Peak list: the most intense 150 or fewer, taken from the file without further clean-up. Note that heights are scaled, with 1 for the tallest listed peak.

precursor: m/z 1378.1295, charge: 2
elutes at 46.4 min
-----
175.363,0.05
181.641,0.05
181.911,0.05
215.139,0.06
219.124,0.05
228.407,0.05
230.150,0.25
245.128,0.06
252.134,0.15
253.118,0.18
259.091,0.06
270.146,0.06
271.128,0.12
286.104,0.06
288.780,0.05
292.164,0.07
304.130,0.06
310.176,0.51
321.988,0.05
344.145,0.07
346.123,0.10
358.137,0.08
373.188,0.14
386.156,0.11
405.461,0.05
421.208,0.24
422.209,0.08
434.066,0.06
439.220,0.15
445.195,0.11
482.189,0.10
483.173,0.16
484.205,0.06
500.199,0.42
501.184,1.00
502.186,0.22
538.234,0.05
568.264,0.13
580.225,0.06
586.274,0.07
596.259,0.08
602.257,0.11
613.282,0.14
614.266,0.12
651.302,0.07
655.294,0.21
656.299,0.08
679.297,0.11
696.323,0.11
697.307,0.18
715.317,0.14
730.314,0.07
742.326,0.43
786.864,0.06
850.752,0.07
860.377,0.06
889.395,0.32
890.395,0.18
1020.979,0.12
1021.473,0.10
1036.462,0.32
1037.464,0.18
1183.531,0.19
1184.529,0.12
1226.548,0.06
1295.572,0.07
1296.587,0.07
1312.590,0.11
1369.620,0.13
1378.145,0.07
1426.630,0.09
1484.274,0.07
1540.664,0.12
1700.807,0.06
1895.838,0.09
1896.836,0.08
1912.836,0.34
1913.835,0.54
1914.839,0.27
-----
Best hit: [+43.0058]-LNDDLTKPFQNDQFFFSSEEYK
Match confidence: 0.70
Close rivals: none
Identified fragments: [(215.139, "LT internal"), (230.150, "TK internal"), (245.128, "PF internal"), (259.091, "EE internal"), (292.164, "y2-H2O"), (310.176, "y2"), (344.145, "DDL internal"), (346.123, "SEE internal"), (358.137, "QND internal"), (373.188, "PFQ internal"), (421.208, "y3-H2O"), (422.209, "y3-H2O 13C"), (439.220, "y3"), (445.195, "DDLT internal"), (568.264, "y4"), (602.257, "PFQND internal"), (655.294, "y5"), (656.299, "y5 13C"), (697.307, "b6-H2O"), (715.317, "b6"), (730.314, "PFQNDQ internal"), (742.326, "y6"), (786.864, "b13 2+"), (889.395, "y7"), (890.395, "y7 13C"), (1020.979, "y16 2+"), (1021.473, "y16 2+ 13C"), (1036.462, "y8"), (1037.464, "y8 13C"), (1183.531, "y9"), (1184.529, "y9 13C"), (1369.620, "p-NH3 2+"), (1426.630, "y11"), (1540.664, "y12"), (1895.838, "y15-NH3"), (1896.836, "y15-NH3 13C"), (1912.836, "y15"), (1913.835, "y15 13C"), (1914.839, "y15 13C2")]

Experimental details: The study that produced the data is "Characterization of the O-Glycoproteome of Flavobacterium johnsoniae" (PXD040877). Organism of origin: Flavobacterium johnsoniae UW101. The sample: strain: UW101; extract: SDS-PAGE gel bands, trypsin digest. The proteins underwent trypsin digestion. MS instrument: Orbitrap Fusion Lumos.